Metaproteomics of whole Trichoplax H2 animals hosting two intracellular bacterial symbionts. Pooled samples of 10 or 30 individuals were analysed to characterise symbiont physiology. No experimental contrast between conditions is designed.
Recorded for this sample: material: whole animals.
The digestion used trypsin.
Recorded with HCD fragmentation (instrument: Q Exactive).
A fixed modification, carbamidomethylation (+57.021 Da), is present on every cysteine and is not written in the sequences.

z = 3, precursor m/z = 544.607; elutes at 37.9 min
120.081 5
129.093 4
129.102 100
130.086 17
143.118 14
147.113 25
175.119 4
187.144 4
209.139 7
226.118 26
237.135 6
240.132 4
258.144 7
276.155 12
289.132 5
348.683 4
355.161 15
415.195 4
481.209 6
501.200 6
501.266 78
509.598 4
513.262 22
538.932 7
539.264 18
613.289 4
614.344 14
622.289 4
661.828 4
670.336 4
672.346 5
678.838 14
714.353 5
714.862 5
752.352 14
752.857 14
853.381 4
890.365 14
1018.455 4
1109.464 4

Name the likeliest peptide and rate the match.
KCTQEQDKIPQEK - 0.99

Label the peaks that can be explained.
y1-H2O: 129.102
y1-NH3: 130.086
y1: 147.113
int. PQ: 226.118
y2-H2O: 258.144
y2: 276.155
b2: 289.132
int. PQE: 355.161
y4: 501.266
prec-NH3+++: 538.932
y5: 614.344
y11++: 672.346
b11++: 678.838
y12++: 752.352
y12++ iso1: 752.857
b7: 890.365
b8: 1018.455